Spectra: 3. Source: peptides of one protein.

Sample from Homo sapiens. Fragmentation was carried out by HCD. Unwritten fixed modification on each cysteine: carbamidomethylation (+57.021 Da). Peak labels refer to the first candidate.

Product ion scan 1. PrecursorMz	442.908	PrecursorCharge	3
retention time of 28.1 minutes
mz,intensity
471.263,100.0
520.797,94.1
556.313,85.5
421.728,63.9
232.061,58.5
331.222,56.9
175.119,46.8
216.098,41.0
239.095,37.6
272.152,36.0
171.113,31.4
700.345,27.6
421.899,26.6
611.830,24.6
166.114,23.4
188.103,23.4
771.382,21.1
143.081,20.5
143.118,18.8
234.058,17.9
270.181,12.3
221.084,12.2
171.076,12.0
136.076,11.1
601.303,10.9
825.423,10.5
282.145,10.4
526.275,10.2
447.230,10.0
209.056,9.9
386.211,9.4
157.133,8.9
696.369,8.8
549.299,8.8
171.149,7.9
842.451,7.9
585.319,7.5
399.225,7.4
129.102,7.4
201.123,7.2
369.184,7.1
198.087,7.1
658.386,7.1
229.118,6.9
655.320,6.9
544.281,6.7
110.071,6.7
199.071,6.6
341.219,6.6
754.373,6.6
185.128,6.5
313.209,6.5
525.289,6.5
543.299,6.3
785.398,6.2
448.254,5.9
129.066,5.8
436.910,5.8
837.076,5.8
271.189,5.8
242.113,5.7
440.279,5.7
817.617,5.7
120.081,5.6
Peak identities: y(1) +R 175.119 | y(2) +R 331.222 | y(2)^2+ 166.114 | y(4) +PD 543.299 | y(4)^2+ 272.152 | y(6)^2+ +VE 386.211 | y(7) +A 842.451 | y(7)^2+ 421.728 | y(8)^2+ +V 471.263 | y(9)^2+ +V 520.797 | b(2) +NT 216.098 | b(6) 556.313 | y(2)-18 313.209 | y(4)-18 525.289 | y(4)-17 526.275 | y(5)-17 655.320 | y(7)-17 825.423 | b(2)-18 198.087 | b(2)-17 199.071 | a(2) 188.103 | p-18^3+ 436.910 | internal AV-28 143.118 | internal AV 171.113 | internal VE-28 201.123 | internal VE 229.118 | internal AVV 270.181 | internal AVVA 341.219 | internal VAVE 399.225
Shortlist:
* NTAVVAVEPDRR: firm

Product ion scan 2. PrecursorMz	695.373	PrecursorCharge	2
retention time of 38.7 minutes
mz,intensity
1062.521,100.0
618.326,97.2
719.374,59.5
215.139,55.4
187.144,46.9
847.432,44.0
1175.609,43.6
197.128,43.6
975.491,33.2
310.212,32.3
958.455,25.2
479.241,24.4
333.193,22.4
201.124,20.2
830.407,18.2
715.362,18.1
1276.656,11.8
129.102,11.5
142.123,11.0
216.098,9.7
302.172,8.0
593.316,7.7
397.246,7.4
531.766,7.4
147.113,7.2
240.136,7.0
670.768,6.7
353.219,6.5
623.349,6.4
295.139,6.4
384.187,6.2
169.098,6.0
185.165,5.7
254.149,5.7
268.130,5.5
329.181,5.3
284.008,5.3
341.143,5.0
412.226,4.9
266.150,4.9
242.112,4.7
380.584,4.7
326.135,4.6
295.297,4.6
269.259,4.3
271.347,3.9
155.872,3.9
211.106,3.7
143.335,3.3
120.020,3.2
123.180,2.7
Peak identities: y(1) +K 147.113 | y(2) +W 333.193 | y(5) +PST 618.326 | y(6) +T 719.374 | y(7) +Q 847.432 | y(8) +Q 975.491 | y(9) +S 1062.521 | y(9)^2+ 531.766 | y(10) +L 1175.609 | y(11) +T 1276.656 | b(2) +IT 215.139 | y(1)-18 129.102 | y(7)-17 830.407 | y(8)-18^2+ 479.241 | b(2)-18 197.128 | b(3)-18 310.212 | b(4)-18 397.246 | a(2) 187.144 | internal LS 201.124 | internal SQ 216.098 | internal TLS 302.172 | internal LSQ 329.181
Shortlist:
* ITLSQQTPSTWK: firm

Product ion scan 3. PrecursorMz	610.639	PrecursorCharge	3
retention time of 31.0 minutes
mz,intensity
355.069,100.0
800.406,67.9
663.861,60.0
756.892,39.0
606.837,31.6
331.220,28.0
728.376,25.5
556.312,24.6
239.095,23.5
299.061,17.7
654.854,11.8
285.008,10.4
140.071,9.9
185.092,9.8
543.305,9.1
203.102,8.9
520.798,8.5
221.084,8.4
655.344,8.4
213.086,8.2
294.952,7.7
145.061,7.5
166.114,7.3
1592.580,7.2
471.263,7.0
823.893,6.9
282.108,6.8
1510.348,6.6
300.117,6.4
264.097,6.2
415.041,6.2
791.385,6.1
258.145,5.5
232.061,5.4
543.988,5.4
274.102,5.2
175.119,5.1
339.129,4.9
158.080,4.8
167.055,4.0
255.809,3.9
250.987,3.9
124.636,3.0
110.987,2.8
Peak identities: y(1) +R 175.119 | y(2) +R 331.220 | y(2)^2+ 166.114 | y(4) +PD 543.305 | y(8)^2+ 471.263 | y(9)^2+ +V 520.798 | y(10)^2+ +A 556.312 | y(11)^2+ +T 606.837 | y(12)^2+ +N 663.861 | y(13)^2+ +E 728.376 | y(14)^2+ +G 756.892 | y(15)^2+ +S 800.406 | y(12)-18^2+ 654.854 | y(12)-17^2+ 655.344 | b(2)-18 213.086 | b(3)-18 300.117 | a(2) 203.102 | internal SG 145.061 | internal SGE 274.102
Shortlist:
* ETSGENTAVVAVEPDRR: firm

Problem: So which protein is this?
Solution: Syndecan-1 (SDC1, P18827).

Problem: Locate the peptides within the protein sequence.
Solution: ITLSQQTPSTWK (55-66), ETSGENTAVVAVEPDRR (214-230), NTAVVAVEPDRR (219-230).

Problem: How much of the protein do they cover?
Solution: Covered residues: 29/310 (9%).